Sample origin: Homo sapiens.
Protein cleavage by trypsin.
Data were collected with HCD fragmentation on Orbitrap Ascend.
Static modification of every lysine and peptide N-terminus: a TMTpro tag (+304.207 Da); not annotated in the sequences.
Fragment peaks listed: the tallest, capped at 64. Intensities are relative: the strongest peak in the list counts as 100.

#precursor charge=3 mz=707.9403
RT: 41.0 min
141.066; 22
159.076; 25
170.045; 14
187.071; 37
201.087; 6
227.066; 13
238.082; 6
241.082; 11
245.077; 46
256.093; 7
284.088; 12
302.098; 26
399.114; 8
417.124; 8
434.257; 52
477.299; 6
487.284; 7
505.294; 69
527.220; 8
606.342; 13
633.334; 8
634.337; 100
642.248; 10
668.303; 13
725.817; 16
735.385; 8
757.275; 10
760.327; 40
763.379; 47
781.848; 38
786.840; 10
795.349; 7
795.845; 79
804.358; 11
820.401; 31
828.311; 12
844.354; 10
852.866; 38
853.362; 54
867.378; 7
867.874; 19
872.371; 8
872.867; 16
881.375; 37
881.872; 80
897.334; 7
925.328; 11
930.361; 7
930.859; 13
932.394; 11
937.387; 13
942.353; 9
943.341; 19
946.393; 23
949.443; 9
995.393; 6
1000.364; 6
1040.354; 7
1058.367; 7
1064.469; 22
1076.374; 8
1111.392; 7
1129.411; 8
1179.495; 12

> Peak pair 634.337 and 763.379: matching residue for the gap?
Peak-to-peak difference 129.042; matches glutamate (E), residue mass 129.043.

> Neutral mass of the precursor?
First m/z − 1.00728, then × 3: 2120.799 Da.

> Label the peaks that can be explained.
{"b1 +E": 434.257, "b2 +A": 505.294, "b3 +E": 634.337, "b4 +E": 763.379, "b5 +G": 820.401, "b6 +E": 949.443, "b7 +D": 1064.469, "b8 +D": 1179.495, "b9++ +R": 668.303, "b10++ +D": 725.817, "b14++": 930.361, "y2-H2O": 245.077, "y3-H2O": 302.098, "y4-NH3": 417.124, "b2-H2O": 487.284, "b11-H3PO4++": 760.327, "b12-H3PO4++": 795.845, "b13-H3PO4++": 852.866, "b14-H3PO4++": 881.375, "a2": 477.299, "a3": 606.342, "a4": 735.385, "internal EG-CO": 159.076, "internal EG": 187.071, "internal AE": 201.087, "b13-H3PO4++ isotope": 853.362, "b14++ isotope": 930.859}

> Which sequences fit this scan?
EAEEGEDDRDS[+79.9663]ANGED - near certain

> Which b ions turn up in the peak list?
b1, b2, b3, b4, b5, b6, b7, b8, b9, b10 and b14.

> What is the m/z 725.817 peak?
It is b10++ at m/z 725.817: the first 10 residues (EAEEGEDDRD), charge 2+.

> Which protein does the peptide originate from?
Heterogeneous nuclear ribonucleoproteins C1/C2 (HNRNPC, P07910), residues 289 to 304.